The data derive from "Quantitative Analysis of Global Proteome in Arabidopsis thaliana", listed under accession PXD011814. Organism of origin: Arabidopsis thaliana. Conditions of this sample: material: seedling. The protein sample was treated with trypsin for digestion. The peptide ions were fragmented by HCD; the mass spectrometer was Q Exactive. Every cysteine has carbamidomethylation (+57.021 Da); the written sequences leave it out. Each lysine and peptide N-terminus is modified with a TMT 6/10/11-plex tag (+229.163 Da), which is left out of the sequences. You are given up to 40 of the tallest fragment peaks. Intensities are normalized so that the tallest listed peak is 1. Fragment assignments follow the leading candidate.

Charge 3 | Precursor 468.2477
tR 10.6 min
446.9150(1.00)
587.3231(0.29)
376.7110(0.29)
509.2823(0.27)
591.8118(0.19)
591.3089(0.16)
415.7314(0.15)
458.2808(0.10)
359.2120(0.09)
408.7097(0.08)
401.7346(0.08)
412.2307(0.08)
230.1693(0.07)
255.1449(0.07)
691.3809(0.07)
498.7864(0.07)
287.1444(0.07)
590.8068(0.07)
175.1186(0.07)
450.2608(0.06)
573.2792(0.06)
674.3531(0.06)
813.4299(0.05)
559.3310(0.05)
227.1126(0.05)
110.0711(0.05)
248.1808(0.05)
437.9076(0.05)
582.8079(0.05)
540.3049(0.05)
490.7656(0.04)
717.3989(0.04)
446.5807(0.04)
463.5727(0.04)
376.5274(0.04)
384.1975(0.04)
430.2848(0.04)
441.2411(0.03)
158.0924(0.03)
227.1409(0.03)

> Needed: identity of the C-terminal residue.
R, arginine.

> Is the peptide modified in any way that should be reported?
Yes. To be listed: oxidation on M8.

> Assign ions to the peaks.
175.1186 → y1
573.2792 → y5
287.1444 → y5++
408.7097 → y7++
359.2120 → b1
458.2808 → b2
587.3231 → b3
674.3531 → b4
415.7314 → b5++
158.0924 → y1-NH3
412.2307 → y4-CH4SO
509.2823 → y5-CH4SO
255.1449 → y5-CH4SO++
376.7110 → y7-CH4SO++
813.4299 → b5-NH3
430.2848 → a2
559.3310 → a3
446.9150 → p-CH4SO+++
230.1693 → tag ion

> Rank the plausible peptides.
EVESRPPM(+15.99)GR (prob. 0.99)

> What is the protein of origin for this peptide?
Tropinone reductase homolog At2g29360 (SDR, Q9ZW19), residues 218 to 227; the same sequence is also encoded elsewhere (other genes: 2).

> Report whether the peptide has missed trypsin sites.
Zero missed sites.

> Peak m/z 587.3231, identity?
The annotation at m/z 587.3231 is b3, which stands for the first 3 residues (EVE), charge 1+.

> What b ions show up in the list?
b1, b2, b3, b4 and b5.